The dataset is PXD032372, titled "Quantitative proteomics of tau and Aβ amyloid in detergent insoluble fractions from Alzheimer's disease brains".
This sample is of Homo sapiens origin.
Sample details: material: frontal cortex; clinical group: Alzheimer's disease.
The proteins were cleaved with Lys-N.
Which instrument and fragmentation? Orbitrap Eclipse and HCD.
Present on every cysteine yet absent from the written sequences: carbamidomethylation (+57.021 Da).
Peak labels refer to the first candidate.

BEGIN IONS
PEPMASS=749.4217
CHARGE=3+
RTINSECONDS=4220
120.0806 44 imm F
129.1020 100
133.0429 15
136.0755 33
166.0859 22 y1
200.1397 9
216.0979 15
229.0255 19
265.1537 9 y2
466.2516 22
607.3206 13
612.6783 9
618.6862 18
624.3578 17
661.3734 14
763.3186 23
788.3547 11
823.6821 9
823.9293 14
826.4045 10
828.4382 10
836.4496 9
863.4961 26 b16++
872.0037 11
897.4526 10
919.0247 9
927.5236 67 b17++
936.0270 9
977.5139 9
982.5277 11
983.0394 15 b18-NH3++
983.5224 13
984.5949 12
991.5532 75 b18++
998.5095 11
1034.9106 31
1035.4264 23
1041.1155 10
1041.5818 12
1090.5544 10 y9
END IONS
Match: KTILKDATLTALDRGQQQVF (90%)
Modifications: none | Theoretical neutral mass: 2245.2430 Da | Share of listed intensity explained: 33% | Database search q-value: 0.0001 | Protein's organism: Homo sapiens | Residues whose order the peaks leave open: K1-A11, L12-Q16